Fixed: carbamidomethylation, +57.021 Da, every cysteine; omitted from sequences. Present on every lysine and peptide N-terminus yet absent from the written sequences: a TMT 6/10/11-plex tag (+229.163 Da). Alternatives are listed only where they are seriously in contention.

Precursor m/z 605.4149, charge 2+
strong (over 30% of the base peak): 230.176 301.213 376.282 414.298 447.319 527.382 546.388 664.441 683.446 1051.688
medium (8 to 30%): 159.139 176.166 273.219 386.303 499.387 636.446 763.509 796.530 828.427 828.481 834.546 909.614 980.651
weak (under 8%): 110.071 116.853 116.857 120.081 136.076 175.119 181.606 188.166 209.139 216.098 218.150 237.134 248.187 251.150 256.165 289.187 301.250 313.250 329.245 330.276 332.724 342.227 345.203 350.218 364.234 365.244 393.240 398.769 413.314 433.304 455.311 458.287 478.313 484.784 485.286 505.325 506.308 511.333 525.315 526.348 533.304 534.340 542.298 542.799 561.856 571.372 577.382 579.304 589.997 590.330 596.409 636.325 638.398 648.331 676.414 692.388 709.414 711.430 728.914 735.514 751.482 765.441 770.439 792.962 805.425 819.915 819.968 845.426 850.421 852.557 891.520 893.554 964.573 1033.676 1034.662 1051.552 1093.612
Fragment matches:
376.282: y_1
447.319: y_2
546.388: y_3
683.446: y_4
342.227: y_4++
796.530: y_5
398.769: y_5++
909.614: y_6
455.311: y_6++
301.213: b_1
414.298: b_2
527.382: b_3
664.441: b_4
332.724: b_4++
763.509: b_5
834.546: b_6
273.219: a_1
386.303: a_2
499.387: a_3
636.446: a_4
735.514: a_5
596.409: precursor-H2O++
209.139: int(HV-CO)
237.134: int(HV)
251.150: int(LH)
110.071: Imm-H
What it could be:
1. ALLHVAK [very high]
Modified residues: only the fixed ones
Monoisotopic mass: 1208.8011 Da
Share of listed intensity explained: 56%
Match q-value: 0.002

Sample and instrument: Species of origin: Escherichia coli. Experimental condition: strain: DH5-alpha; material: cell lysate digest; medium: LB broth. Digestion of the proteins employed trypsin. The instrument in this experiment was Orbitrap Fusion; ions were fragmented by HCD.